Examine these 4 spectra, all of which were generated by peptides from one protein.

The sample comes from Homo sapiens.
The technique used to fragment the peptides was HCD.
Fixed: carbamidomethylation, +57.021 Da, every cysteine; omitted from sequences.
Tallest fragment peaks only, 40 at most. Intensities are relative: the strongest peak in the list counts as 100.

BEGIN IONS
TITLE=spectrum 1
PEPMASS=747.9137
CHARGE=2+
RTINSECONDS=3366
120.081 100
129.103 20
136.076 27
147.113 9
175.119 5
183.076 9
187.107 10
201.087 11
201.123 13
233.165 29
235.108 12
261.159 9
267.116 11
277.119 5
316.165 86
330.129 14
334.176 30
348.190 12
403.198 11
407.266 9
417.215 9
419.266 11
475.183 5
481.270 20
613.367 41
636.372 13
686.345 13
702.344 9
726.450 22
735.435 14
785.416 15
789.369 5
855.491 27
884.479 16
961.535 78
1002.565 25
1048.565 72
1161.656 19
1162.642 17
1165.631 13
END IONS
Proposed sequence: VSFISPEVTQFIK
Match confidence: 99%
Close rivals: none
Fragment annotation: 120.081 = immonium F, 316.165 = b3-18, 961.535 = y8, 1048.565 = y9, 334.176 = b3, 233.165 = FI-28 internal, 129.103 = y1-18, 481.270 = y8^2, 1161.656 = y10, 735.435 = y6, 636.372 = y5, 201.123 = IS internal, 235.108 = SF internal, 348.190 = SFI internal, 187.107 = b2, 147.113 = y1, 407.266 = y3, 261.159 = FI internal, 702.344 = PEVTQF internal

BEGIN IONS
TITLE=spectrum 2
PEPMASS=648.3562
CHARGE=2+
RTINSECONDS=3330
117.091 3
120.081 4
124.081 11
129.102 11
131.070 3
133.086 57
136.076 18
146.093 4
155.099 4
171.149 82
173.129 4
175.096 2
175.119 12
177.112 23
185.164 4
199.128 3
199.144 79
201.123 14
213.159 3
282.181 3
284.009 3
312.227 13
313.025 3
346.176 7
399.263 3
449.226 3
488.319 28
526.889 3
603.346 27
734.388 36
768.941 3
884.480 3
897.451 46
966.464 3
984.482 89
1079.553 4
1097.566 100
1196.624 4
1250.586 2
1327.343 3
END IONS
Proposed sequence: VVLSYMDSLLR
Match confidence: 99%
Close rivals: none
Fragment annotation: 1097.566 = y9, 984.482 = y8, 171.149 = a2, 199.144 = b2, 897.451 = y7, 734.388 = y6, 488.319 = y4, 603.346 = y5, 136.076 = immonium Y, 201.123 = LS internal, 312.227 = b3, 175.119 = y1, 1079.553 = y9-18, 1196.624 = y10, 173.129 = LS-28 internal, 185.164 = VL-28 internal, 213.159 = VL internal, 966.464 = y8-18, 449.226 = y7^2, 399.263 = b4

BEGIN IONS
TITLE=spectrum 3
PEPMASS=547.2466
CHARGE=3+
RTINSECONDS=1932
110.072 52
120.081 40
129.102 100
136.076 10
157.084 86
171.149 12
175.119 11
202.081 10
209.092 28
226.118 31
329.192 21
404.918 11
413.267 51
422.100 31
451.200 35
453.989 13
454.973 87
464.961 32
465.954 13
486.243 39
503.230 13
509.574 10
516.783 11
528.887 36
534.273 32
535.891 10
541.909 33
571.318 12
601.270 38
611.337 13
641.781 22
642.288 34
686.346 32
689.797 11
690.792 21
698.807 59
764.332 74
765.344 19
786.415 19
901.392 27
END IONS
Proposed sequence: DKNSFFHYDSHSR
Match confidence: 99%
Close rivals: none
Fragment annotation: 764.332 = y6, 698.807 = y11^2, 110.072 = immonium H, 120.081 = immonium F, 486.243 = y4, 601.270 = y5, 451.200 = y7^2, 642.288 = y10^2 isotope, 226.118 = b2-18, 901.392 = y7, 641.781 = y10^2, 175.119 = y1, 689.797 = b11^2, 136.076 = immonium Y

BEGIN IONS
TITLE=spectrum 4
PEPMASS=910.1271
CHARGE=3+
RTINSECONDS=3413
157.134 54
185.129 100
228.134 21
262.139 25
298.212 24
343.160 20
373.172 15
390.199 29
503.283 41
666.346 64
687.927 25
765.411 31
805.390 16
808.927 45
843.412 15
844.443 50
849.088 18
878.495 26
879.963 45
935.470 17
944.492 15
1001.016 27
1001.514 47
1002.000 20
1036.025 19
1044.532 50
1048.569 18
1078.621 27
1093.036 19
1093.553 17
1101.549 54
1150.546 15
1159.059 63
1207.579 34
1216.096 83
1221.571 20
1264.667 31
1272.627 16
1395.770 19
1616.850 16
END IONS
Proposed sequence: LAINDNSNQAAGGTHWSLLVYLQDK
Match confidence: 99%
Close rivals: none
Fragment annotation: 185.129 = b2, 1216.096 = y22^2, 666.346 = y5, 1159.059 = y21^2, 1101.549 = y20^2, 157.134 = a2, 1044.532 = y19^2, 844.443 = y15^2, 1001.514 = y18^2 isotope, 808.927 = y14^2, 879.963 = y16^2, 503.283 = y4, 1207.579 = y22-17^2, 765.411 = y6, 390.199 = y3, 1078.621 = y9, 1001.016 = y18^2, 878.495 = y7, 262.139 = y2, 298.212 = b3, 228.134 = IN internal, 343.160 = IND internal, 1036.025 = y19-17^2, 1093.036 = y20-17^2, 935.470 = y17-17^2, 1272.627 = y23^2, 1616.850 = y14, 1150.546 = y21-17^2, 373.172 = y3-17

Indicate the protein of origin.
Sentrin-specific protease 8 (SENP8, Q96LD8).

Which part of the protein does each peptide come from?
VVLSYMDSLLR (4-14), VSFISPEVTQFIK (51-63), LAINDNSNQAAGGTHWSLLVYLQDK (88-112), DKNSFFHYDSHSR (111-123).

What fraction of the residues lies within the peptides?
28% of the sequence (60 out of 212 residues).